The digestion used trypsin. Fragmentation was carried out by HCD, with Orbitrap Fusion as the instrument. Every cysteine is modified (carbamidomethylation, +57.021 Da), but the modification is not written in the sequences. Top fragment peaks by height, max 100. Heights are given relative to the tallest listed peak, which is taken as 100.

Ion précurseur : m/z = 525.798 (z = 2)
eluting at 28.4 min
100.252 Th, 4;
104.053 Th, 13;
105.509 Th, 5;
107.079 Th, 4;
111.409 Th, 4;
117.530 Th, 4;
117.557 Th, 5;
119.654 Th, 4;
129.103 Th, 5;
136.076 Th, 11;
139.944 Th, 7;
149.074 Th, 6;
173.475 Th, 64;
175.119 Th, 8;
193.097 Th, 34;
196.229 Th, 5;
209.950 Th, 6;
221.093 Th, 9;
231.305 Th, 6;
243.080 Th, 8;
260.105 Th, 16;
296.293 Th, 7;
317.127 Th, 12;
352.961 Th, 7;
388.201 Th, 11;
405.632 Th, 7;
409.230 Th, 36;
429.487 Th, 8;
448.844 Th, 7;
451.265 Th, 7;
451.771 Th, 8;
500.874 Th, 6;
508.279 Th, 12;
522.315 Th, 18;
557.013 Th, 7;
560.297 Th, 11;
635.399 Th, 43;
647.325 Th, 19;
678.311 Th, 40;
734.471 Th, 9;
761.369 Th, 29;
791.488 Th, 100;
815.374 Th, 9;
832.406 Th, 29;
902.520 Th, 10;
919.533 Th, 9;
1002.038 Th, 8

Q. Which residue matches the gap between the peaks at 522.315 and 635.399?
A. Delta = 113.084; match: leucine or isoleucine (L/I) (residue mass 113.084).

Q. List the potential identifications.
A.
1. MQGVLLPHR - 99%

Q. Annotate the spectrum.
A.
104.053 → immonium M
175.119 → y1
243.080 → b2-NH3
260.105 → b2
317.127 → b3
409.230 → y3
522.315 → y4
635.399 → y5
734.471 → y6
791.488 → y7
902.520 → y8-NH3

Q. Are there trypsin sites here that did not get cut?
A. None.